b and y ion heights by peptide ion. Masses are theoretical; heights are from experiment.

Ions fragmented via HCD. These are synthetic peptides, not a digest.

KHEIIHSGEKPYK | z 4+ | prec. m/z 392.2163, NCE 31
(147.113, 54) y1
(204.118, 56) y3(2+)
(266.161, 10) b2
(310.176, 52) y2
(315.831, 17) y8(3+)
(361.198, 8) y6(2+)
(379.719, 8) b6(2+)
(395.204, 10) b3
(404.714, 35) y7(2+)
(407.229, 100) y3
(423.235, 2) b7(2+)
(451.746, 6) b8(2+)
(473.243, 52) y8(2+)
(473.917, 46) b12(3+)
(479.921, 65) y12(3+)
(508.288, 19) b4
(516.267, 21) b9(2+)
(529.785, 12) y9(2+)
(535.324, 12) y4
(580.315, 6) b10(2+)
(586.327, 4) y10(2+)
(621.372, 6) b5
(650.848, 8) y11(2+)
(664.366, 6) y5
(721.388, 21) y6
(808.420, 44) y7
(945.479, 4) y8
(1031.527, 4) b9

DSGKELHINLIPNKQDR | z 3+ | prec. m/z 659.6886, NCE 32
(175.119, 27) y1
(203.066, 3) b2
(290.146, 2) y2
(379.201, 23) y6(2+)
(384.188, 4) b7(2+)
(418.204, 5) y3
(435.743, 8) y7(2+)
(440.730, 25) b8(2+)
(497.751, 8) b9(2+)
(517.225, 3) b5
(546.299, 5) y4
(549.307, 12) y9(2+)
(554.293, 40) b10(2+)
(610.835, 13) b11(2+)
(630.309, 6) b6
(659.362, 94) b12(2+)
(660.342, 100) y5
(674.378, 16) y11(2+)
(757.395, 93) y6
(767.368, 6) b7
(870.479, 14) y7
(880.452, 21) b8
(901.973, 5) b16(2+)
(1097.606, 10) y9
(1107.579, 4) b10
(1220.663, 4) b11

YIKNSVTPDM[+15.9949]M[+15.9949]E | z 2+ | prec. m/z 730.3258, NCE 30
(148.060, 4) y1
(277.155, 8) b2
(295.096, 22) y2
(405.250, 2) b3
(442.131, 16) y3
(519.293, 8) b4
(557.158, 6) y4
(583.282, 2) b10(2+)
(606.325, 4) b5
(648.794, 4) y11(2+)
(654.211, 100) y5
(705.393, 14) b6
(755.259, 33) y6
(806.441, 25) b7
(1018.520, 4) b9
(1165.556, 4) b10
(1183.497, 10) y10

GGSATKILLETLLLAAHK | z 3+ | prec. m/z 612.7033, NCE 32
(115.050, 2) b2
(147.113, 13) y1
(202.082, 8) b3
(284.172, 24) y2
(326.711, 11) y6(2+)
(355.209, 21) y3
(364.719, 3) b8(2+)
(374.167, 3) b5
(383.253, 7) y7(2+)
(426.246, 55) y4
(433.777, 15) y8(2+)
(485.782, 7) b10(2+)
(498.298, 3) y9(2+)
(502.262, 8) b6
(536.306, 19) b11(2+)
(539.330, 84) y5
(592.848, 3) b12(2+)
(615.346, 23) b7
(652.414, 100) y6
(728.430, 44) b8
(765.498, 34) y7
(782.495, 8) y14(2+)
(841.514, 28) b9
(866.546, 29) y8
(970.557, 23) b10
(995.588, 18) y9
(1071.604, 29) b11
(1108.672, 4) y10
(1184.688, 14) b12

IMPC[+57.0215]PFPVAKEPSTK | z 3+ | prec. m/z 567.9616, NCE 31
(147.113, 10) y1
(245.132, 47) b2
(248.160, 7) y2
(335.193, 2) y3
(345.195, 5) y6(2+)
(380.714, 5) y7(2+)
(432.245, 40) y4
(478.774, 82) y9(2+)
(502.215, 40) b4
(552.308, 15) y10(2+)
(561.288, 13) y5
(599.268, 3) b5
(600.835, 100) y11(2+)
(680.850, 45) y12(2+)
(689.383, 15) y6
(729.376, 87) y13(2+)
(760.420, 28) y7
(794.897, 3) y14(2+)
(859.488, 7) y8
(956.541, 67) y9
(1103.609, 5) y10
(1200.662, 62) y11

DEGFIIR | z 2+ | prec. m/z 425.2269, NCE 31
(175.119, 20) y1
(245.077, 21) b2
(288.203, 20) y2
(302.098, 6) b3
(401.287, 31) y3
(548.355, 13) y4
(605.377, 100) y5

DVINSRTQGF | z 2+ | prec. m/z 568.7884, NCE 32
(166.086, 13) y1
(215.103, 40) b2
(223.108, 11) y2
(328.187, 4) b3
(461.741, 3) y8(2+)
(608.315, 6) y5
(685.363, 3) b6
(695.347, 32) y6
(786.410, 2) b7
(809.390, 100) y7
(914.469, 8) b8
(922.474, 59) y8
(971.490, 4) b9

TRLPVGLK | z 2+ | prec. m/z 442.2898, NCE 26
(147.113, 77) y1
(258.156, 6) b2
(260.197, 15) y2
(312.695, 8) b6(2+)
(317.218, 21) y3
(369.237, 4) b7(2+)
(371.240, 9) b3
(391.766, 1) y7(2+)
(416.287, 1) y4
(513.340, 10) y5
(567.361, 26) b5
(624.383, 96) b6
(626.424, 15) y6
(737.467, 100) b7

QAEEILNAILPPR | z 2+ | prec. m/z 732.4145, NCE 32
(175.119, 11) y1
(200.103, 12) b2
(272.172, 5) y2
(329.146, 9) b3
(369.224, 100) y3
(458.188, 11) b4
(482.309, 25) y4
(571.272, 6) b5
(595.393, 15) y5
(666.430, 16) y6
(684.356, 2) b6
(780.473, 45) y7
(869.436, 4) b8
(893.557, 61) y8
(982.520, 3) b9
(1006.641, 22) y9
(1135.683, 17) y10
(1264.726, 22) y11
(1335.763, 4) y12

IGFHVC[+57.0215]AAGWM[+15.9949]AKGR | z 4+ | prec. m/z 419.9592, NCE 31
(171.113, 10) b2
(175.119, 10) y1
(180.621, 2) y3(2+)
(216.140, 7) y4(2+)
(232.140, 32) y2
(289.658, 20) y5(2+)
(360.235, 33) y3
(375.176, 1) y10(3+)
(382.697, 18) y6(2+)
(411.208, 32) y7(2+)
(431.272, 100) y4
(446.727, 27) y8(2+)
(453.885, 96) y12(3+)
(455.240, 7) b4
(482.245, 28) y9(2+)
(502.908, 13) y13(3+)
(521.915, 84) y14(3+)
(562.260, 67) y10(2+)
(578.308, 43) y5
(611.795, 39) y11(2+)
(680.324, 12) y12(2+)
(714.339, 1) b6
(764.387, 6) y6
(785.376, 1) b7
(821.409, 20) y7
(892.446, 14) y8
(913.435, 1) b9
(963.483, 9) y9
(1123.514, 3) y10

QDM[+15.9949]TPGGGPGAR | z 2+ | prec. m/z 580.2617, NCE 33
(175.119, 4) y1
(244.093, 6) b2
(334.677, 20) y8(2+)
(385.201, 3) y9(2+)
(391.128, 6) b3
(400.230, 5) y4
(457.252, 5) y5
(492.176, 4) b4
(514.273, 7) y6
(668.347, 100) y8
(769.395, 13) y9
(916.431, 5) y10
(1031.458, 2) y11

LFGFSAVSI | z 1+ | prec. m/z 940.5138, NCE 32
(219.134, 38) y2
(261.160, 56) b2
(318.181, 100) b3
(623.319, 61) b6
(722.387, 22) b7
(809.419, 14) b8